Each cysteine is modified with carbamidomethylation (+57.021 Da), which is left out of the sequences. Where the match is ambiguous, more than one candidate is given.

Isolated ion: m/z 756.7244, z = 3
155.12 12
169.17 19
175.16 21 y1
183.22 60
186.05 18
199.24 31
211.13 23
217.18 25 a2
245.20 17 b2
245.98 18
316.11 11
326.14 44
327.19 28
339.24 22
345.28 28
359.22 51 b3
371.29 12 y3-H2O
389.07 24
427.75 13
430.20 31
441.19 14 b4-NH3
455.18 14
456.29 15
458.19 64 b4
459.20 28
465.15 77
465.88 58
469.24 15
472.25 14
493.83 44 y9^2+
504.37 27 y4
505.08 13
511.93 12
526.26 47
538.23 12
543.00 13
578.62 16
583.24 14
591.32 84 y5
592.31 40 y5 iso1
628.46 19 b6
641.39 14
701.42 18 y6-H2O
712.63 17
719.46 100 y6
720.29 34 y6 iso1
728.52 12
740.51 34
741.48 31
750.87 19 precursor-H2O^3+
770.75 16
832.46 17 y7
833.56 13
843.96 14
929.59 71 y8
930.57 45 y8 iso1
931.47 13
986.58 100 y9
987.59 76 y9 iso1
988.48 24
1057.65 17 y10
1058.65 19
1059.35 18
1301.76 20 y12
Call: IMNVIGEPIDEAGPIQSDTLR (99%)
Mods: none
Chemical formula: C97H162N26O34S
Theoretical neutral mass: 2267.1467 Da
Bonds covered: 13 of 20
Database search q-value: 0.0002
Source protein: ATP synthase subunit beta (atpD, A0A1S1P256)
Location: 98-118
Order not shown by the fragments: I1-M2, I5-G6, E7-I9, D10-E11, D18-L20

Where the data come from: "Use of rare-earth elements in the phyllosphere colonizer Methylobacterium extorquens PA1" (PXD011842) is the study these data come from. Sample organism: Methylorubrum extorquens PA1. Recorded for this sample: strain: PA1; material: bacterial cells; setting: in planta (Arabidopsis thaliana phyllosphere). The enzyme used for digestion was trypsin. Spectra were recorded on Orbitrap Fusion using HCD fragmentation. MS2 resolution: low (0.5 m/z tolerance).